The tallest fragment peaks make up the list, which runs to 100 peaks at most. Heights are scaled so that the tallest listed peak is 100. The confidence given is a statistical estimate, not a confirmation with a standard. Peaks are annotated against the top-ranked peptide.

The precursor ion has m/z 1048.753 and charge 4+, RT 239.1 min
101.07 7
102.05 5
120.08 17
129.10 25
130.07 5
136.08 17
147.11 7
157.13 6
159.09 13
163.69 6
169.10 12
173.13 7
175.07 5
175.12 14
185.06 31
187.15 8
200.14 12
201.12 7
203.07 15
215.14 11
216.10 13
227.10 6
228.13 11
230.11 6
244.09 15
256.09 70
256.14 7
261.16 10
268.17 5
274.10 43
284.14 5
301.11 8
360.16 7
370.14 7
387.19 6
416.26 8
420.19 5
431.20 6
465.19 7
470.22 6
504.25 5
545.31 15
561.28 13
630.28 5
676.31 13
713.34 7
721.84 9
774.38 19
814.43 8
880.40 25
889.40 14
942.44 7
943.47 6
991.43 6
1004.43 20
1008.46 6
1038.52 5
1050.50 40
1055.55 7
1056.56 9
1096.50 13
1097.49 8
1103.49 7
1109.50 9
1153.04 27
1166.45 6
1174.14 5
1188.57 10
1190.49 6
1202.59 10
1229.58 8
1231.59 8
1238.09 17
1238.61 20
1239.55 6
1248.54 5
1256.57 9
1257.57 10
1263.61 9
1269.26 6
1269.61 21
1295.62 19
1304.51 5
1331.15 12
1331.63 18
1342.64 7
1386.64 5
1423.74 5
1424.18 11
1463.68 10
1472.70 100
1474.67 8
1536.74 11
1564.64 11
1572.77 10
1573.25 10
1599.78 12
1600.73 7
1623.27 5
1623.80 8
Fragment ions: {"175.12": "y1 +R", "416.26": "y3 +IQ", "545.31": "y4 +E", "774.38": "y6 +ND", "889.40": "y7 +D", "1004.43": "y8 +D", "1103.49": "y9 +V", "1096.50": "y20(2+)", "1153.04": "y21(2+) +I", "1202.59": "y22(2+) +V", "1238.09": "y23(2+) +A", "1295.62": "y24(2+) +D", "1331.15": "y25(2+) +A", "1424.18": "y26(2+) +W", "1472.70": "y27(2+) +P", "1536.74": "y28(2+) +K", "1269.26": "y35(3+)", "203.07": "b2 +DS", "274.10": "b3 +A", "387.19": "b4 +I", "630.28": "b6 +NE", "1229.58": "y23-17(2+)", "1463.68": "y27-18(2+)", "185.06": "b2-18", "256.09": "b3-18", "175.07": "a2", "173.13": "internal IS-28", "200.14": "internal AK", "201.12": "internal IS", "216.10": "internal NT", "228.13": "internal IN", "244.09": "internal NE", "101.07": "Imm-Q", "102.05": "Imm-E", "120.08": "Imm-F", "159.09": "Imm-W", "1269.61": "y35(3+)+i"}
Candidate sequences:
#1 DSAINEGFNTAKPWADAVISNRPFAGNTGSVDDNDEIQR (prob. 99%)
Chemical formula: C178H271N53O65
Theoretical neutral mass: 4190.9530 Da
Share of listed intensity explained: 53%
Observed mass: 4190.983 Da

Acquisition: Experimental condition: organism: human gut metagenome; material: feces; clinical group: healthy. The digest was prepared with trypsin. Spectra were acquired by HCD fragmentation; the instrument was orbitrap.